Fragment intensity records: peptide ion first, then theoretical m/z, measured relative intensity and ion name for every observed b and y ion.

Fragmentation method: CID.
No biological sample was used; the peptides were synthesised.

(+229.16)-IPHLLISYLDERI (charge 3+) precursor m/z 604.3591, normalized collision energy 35
288.203 5 y2
289.187 53 b3++
343.254 11 b1
345.729 88 b4++
402.271 100 b5++
417.246 41 y3
440.307 8 b2
448.230 1 y7++
458.813 82 b6++
502.329 33 b7++
504.772 3 y8++
532.273 29 y4
561.314 87 y9++
577.366 50 b3
583.860 22 b8++
617.856 2 y10++
640.402 19 b9++
645.357 33 y5
690.450 9 b4
697.916 69 b10++
734.912 2 y12++
762.437 8 b11++
803.534 6 b5
808.420 33 y6
840.488 5 b12++
895.452 73 y7
916.618 3 b6
1008.536 43 y8
1121.620 17 y9

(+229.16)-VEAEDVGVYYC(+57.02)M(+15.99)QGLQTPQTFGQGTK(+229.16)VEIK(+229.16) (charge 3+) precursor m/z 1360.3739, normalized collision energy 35
458.281 10 b2
489.360 7 y2
529.318 5 b3
588.392 2 y6++
616.903 7 y7++
618.402 12 y3
658.361 15 b4
709.443 15 y9++
717.471 10 y4
773.388 51 b5
782.977 10 y10++
833.501 12 y11++
872.456 29 b6
897.530 5 y12++
929.478 20 b7
946.056 100 y13++
996.580 39 y14++
1028.546 51 b8
1060.609 24 y15++
1074.729 10 y5
1117.151 7 y16++
1145.662 22 y17++
1175.776 10 y6
1191.609 44 b9
1209.692 12 y18++
1232.798 24 y7
1283.209 12 y19++
1417.878 24 y9
1444.756 12 y21++
1514.703 10 b11
1526.288 29 y22++
1564.946 10 y10
1575.822 5 y23++
1604.333 17 y24++
1653.867 39 y25++
1661.739 10 b12
1665.994 10 y11
1681.826 7 b26++
1711.380 7 y26++
1731.360 10 b27++
1775.902 7 y27++
1789.797 7 b13
1794.053 2 y12
1795.881 12 b28++
1811.420 7 y28++
1846.819 2 b14
1852.423 12 b29++
1875.942 10 y29++
1891.105 41 y13
1959.903 12 b15
1992.153 10 y14

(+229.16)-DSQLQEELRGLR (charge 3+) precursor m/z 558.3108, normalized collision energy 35
175.119 11 y1
251.166 2 y4++
288.203 2 y2
307.708 56 y5++
345.224 41 y3
372.230 27 y6++
432.229 14 b2
436.751 4 y7++
501.326 5 y4
560.288 4 b3
614.410 3 y5
621.352 4 y10++
664.854 100 b9++
673.372 32 b4
693.365 16 b10++
743.452 3 y6
749.907 74 b11++
801.430 11 b5
872.495 3 y7
930.473 17 b6
1059.516 21 b7
1172.600 2 b8

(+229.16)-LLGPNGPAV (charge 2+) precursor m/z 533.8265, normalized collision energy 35
286.176 54 y3
343.198 77 y4
456.338 100 b2
457.241 35 y5
513.360 38 b3
554.293 15 y6
610.413 8 b4
611.315 62 y7
724.456 81 b5
781.477 73 b6
949.567 15 b8

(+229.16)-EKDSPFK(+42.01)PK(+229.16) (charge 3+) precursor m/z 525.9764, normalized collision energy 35
237.168 6 y2++
322.221 8 y3++
345.187 2 b4++
359.213 1 b1
376.276 16 y1
393.713 2 b5++
395.755 2 y4++
444.281 33 y5++
467.248 7 b6++
473.328 100 y2
487.308 7 b2
545.311 2 y7++
552.300 67 b7++
600.827 6 b8++
602.335 4 b3
609.358 3 y8++
643.434 9 y3
689.367 12 b4
790.502 3 y4
933.488 6 b6
1103.593 2 b7

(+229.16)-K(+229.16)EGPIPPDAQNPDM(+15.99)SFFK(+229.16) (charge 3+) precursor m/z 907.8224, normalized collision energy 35
358.739 5 b2++
376.276 11 y1
387.250 3 b3++
435.776 4 b4++
492.318 30 b5++
510.257 2 y6++
523.344 13 y2
540.845 4 b6++
558.784 11 y7++
587.428 3 b1
589.371 2 b7++
615.805 3 y8++
646.884 54 b8++
670.413 8 y3
679.834 1 y9++
682.403 8 b9++
715.353 3 y10++
716.471 7 b2
746.432 19 b10++
757.445 11 y4
772.866 2 y11++
773.492 4 b3
803.454 32 b11++
821.393 5 y12++
851.980 8 b12++
870.545 100 b4
909.494 2 b13++
974.987 2 y15++
983.011 12 b14++
983.629 80 b5
1003.498 3 y16++
1019.507 3 y6
1026.527 4 b15++
1068.020 2 y17++
1080.682 1 b6
1100.061 4 b16++
1116.560 26 y7
1173.596 5 b17++
1230.603 6 y8
1292.761 5 b8
1358.661 2 y9
1363.799 2 b9
1429.698 9 y10
1491.857 4 b10
1605.900 6 b11
1641.778 3 y12
1738.831 4 y13